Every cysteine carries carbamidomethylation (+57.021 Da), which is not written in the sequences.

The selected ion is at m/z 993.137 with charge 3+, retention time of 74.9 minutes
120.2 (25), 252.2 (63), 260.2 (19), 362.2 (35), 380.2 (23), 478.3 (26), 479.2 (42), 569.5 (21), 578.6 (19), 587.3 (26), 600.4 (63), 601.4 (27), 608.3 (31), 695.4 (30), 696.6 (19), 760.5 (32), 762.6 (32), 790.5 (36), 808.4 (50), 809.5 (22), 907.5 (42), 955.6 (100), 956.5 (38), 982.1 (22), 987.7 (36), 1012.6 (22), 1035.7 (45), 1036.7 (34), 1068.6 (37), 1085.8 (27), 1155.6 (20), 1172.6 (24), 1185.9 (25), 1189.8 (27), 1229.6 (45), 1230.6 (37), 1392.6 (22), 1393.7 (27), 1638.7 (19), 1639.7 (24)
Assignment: HNQVESIFLSAIDMYGHQFCPENLK, confident
Modifications: only the fixed ones; Elemental formula: C132H197N35O40S2; Theoretical neutral mass: 2976.3898 Da; Protein match: Acetyl-CoA carboxylase 2 (ACACB, O00763); Protein positions: 1240-1264; Residues the ladder does not order: H1-N2, S10-I12, P21-N23, L24-K25
Ion assignments:
| m/z | ion |
|---|---|
| 120.2 | Imm-F |
| 252.2 | b2 |
| 260.2 | y2 |
| 362.2 | b3-H2O |
| 380.2 | b3 |
| 478.3 | b8^2+ |
| 479.2 | b4 |
| 569.5 | b10-H2O^2+ |
| 578.6 | b10^2+ or y14-H2O^3+ |
| 587.3 | y9^2+ |
| 600.4 | y5 |
| 601.4 | y5 13C |
| 608.3 | b5 |
| 695.4 | b6 |
| 760.5 | y6 |
| 762.6 | y12^2+ |
| 790.5 | b7-H2O or y20^3+ |
| 808.4 | b7 |
| 809.5 | b7 13C |
| 907.5 | y7 |
| 955.6 | y16^2+ or b8 |
| 1035.7 | y8 |
| 1036.7 | y8 13C |
| 1068.6 | b9 |
| 1085.8 | y18^2+ |
| 1155.6 | b10 or y9-NH3 |
| 1172.6 | y9 |
| 1185.9 | y20^2+ |
| 1189.8 | b20^2+ |
| 1229.6 | y10 |
| 1230.6 | y10 13C |
| 1392.6 | y11 |
| 1638.7 | y13 |

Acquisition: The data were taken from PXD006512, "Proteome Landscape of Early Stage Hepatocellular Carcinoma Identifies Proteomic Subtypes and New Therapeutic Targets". Sample: Homo sapiens. The protease here was trypsin. Precursors were fragmented using HCD; instrument: Orbitrap Fusion. The fragment scans are low resolution (about ±0.5 m/z).